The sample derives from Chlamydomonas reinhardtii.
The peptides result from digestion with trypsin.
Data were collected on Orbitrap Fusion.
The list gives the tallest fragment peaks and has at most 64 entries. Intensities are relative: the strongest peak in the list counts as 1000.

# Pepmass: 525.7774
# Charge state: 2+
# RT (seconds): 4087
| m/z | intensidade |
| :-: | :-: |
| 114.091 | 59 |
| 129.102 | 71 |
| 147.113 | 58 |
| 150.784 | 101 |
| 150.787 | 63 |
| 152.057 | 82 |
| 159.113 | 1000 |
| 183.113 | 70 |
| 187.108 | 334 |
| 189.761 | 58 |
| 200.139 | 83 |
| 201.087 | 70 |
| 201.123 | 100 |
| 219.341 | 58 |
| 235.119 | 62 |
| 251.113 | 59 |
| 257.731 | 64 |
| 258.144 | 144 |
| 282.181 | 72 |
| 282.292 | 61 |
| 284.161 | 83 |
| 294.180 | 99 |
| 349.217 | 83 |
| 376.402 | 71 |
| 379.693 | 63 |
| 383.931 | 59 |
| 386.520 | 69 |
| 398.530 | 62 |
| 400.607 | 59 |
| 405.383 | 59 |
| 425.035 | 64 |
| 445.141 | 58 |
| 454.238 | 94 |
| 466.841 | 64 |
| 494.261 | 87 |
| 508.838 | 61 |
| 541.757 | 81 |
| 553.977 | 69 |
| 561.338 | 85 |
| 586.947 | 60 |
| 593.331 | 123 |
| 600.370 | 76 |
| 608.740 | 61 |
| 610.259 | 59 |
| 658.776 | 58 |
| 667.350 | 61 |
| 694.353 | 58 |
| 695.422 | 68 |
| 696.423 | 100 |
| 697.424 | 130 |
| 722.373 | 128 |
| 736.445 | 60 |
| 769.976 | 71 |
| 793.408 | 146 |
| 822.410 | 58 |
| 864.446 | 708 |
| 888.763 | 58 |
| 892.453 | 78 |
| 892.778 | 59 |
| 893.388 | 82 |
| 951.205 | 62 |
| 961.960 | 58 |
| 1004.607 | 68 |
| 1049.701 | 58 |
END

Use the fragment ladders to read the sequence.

The precursor at m/z 525.7774, charge 2+, has a neutral mass of 1049.540 Da.

The y series goes from the C-terminus, and its starting value is water plus a proton (19.018):
y1 147.113: +128.095 = K
y2 294.180: +147.067 = F
y4 494.261: +200.081 = a gap, perhaps A + E, or C + P
y5 593.331: +99.070 = V
y6 722.373: +129.042 = E
y7 793.408: +71.035 = A
y8 864.446: +71.038 = A
Spacing between the final y ion and MH+: 186.10 = a gap, perhaps S + V

Here is the b series, read from the N-terminus and starting from a proton (1.007):
b2 187.108: +186.101 = a gap, perhaps S + V
b3 258.144: +71.036 = A

Partial sequence: (186.101 Da)AAEV(200.081 Da)FK.

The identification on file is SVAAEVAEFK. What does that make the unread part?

Gap 186.101 -> SV (186.100)
Gap 200.081 -> AE (200.080)
The peptide's calculated mass is 1049.539 Da.

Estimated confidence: firm
Annotation: 129.10 is y1-H2O, 147.11 is y1, 159.11 is a2, 187.11 is b2, 201.09 is internal AE, 258.14 is b3, 294.18 is y2, 494.26 is y4, 593.33 is y5, 722.37 is y6, 793.41 is y7, 864.45 is y8